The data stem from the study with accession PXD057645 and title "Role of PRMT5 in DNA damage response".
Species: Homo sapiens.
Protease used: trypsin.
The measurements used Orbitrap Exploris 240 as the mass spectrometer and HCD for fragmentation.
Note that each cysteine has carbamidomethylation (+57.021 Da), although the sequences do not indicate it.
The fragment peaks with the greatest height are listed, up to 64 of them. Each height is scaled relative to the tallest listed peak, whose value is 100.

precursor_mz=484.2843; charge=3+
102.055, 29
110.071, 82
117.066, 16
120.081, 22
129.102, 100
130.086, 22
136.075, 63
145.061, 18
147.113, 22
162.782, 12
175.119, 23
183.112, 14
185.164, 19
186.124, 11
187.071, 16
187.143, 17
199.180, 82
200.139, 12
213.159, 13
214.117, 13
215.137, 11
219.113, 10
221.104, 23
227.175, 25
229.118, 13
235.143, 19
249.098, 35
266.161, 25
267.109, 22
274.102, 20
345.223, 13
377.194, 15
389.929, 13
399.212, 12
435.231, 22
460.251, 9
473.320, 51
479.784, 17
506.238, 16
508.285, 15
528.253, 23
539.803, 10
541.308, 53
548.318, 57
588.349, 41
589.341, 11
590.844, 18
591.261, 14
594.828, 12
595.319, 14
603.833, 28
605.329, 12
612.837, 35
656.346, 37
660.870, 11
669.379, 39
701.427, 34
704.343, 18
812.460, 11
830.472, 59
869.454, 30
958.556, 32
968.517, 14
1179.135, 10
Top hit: LLEHKEIDGRLK, confident
Formula: C64H111N19O19
Precursor error: +0.5 ppm
Intensity explained: 56%
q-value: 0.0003
Species: Homo sapiens
Peak labels:
102.055, 29 "imm E"
110.071, 82 "imm H"
117.066, 16 "unassigned"
120.081, 22 "unassigned"
129.102, 100 "y(1)-H2O"
130.086, 22 "y(1)-NH3"
136.075, 63 "unassigned"
145.061, 18 "unassigned"
147.113, 22 "y(1)"
162.782, 12 "unassigned"
175.119, 23 "unassigned"
183.112, 14 "unassigned"
185.164, 19 "unassigned"
186.124, 11 "unassigned"
187.071, 16 "unassigned"
187.143, 17 "unassigned"
199.180, 82 "a(2)"
200.139, 12 "y(3)-NH3++"
213.159, 13 "unassigned"
214.117, 13 "unassigned"
215.137, 11 "unassigned"
219.113, 10 "unassigned"
221.104, 23 "unassigned"
227.175, 25 "b(2)"
229.118, 13 "internal ID"
235.143, 19 "unassigned"
249.098, 35 "internal EH-H2O"
266.161, 25 "internal HK"
267.109, 22 "internal EH"
274.102, 20 "unassigned"
345.223, 13 "unassigned"
377.194, 15 "unassigned"
389.929, 13 "unassigned"
399.212, 12 "unassigned"
435.231, 22 "unassigned"
460.251, 9 "unassigned"
473.320, 51 "y(4)"
479.784, 17 "y(8)++"
506.238, 16 "unassigned"
508.285, 15 "internal LEHK"
528.253, 23 "unassigned"
539.803, 10 "y(9)-NH3++"
541.308, 53 "unassigned"
548.318, 57 "y(9)++"
588.349, 41 "y(5)"
589.341, 11 "unassigned"
590.844, 18 "unassigned"
591.261, 14 "unassigned"
594.828, 12 "unassigned"
595.319, 14 "unassigned"
603.833, 28 "y(10)-H2O++"
605.329, 12 "unassigned"
612.837, 35 "y(10)++"
656.346, 37 "unassigned"
660.870, 11 "y(11)-NH3++"
669.379, 39 "y(11)++"
701.427, 34 "y(6)"
704.343, 18 "unassigned"
812.460, 11 "y(7)-H2O"
830.472, 59 "y(7)"
869.454, 30 "unassigned"
958.556, 32 "y(8)"
968.517, 14 "unassigned"
1179.135, 10 "unassigned"